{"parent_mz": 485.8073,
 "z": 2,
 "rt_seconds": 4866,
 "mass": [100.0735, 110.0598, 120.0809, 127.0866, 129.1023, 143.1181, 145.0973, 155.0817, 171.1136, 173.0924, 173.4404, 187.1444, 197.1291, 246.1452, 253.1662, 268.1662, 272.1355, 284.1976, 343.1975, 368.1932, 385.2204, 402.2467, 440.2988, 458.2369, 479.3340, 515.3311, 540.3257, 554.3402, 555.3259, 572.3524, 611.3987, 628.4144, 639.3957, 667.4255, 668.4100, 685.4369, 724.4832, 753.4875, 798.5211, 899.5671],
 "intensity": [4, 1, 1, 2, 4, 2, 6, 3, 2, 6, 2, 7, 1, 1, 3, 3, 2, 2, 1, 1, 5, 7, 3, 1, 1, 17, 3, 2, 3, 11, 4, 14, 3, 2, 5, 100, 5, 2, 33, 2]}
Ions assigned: 246.1452 is y2 +NL; 402.2467 is y3 +R; 515.3311 is y4 +I; 628.4144 is y5 +L; 685.4369 is y6 +G; 798.5211 is y7 +I; 899.5671 is y8 +T; 173.0924 is b2 +AT; 343.1975 is b4 +IG; 385.2204 is y3-17; 668.4100 is y6-17; 155.0817 is b2-18; 268.1662 is b3-18; 145.0973 is a2; 143.1181 is int. IG-28; 171.1136 is int. IG; 284.1976 is int. IGL; 440.2988 is int. GLIR
Possible identities:
  ATIGLIRNL, 0.99
Modifications: none; Molecular formula: C43H79N13O12; Theoretical neutral mass: 969.5971 Da; Bonds covered: 7 of 8; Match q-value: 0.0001; Protein match: Junction plakoglobin (JUP, P14923); Residues: 500-508; Species: Homo sapiens; Precursor neutral mass: 969.600 Da

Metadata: Sample organism: Homo sapiens. The peptides went into the measurement without being digested by a protease. Tandem mass spectra were obtained on Orbitrap Fusion.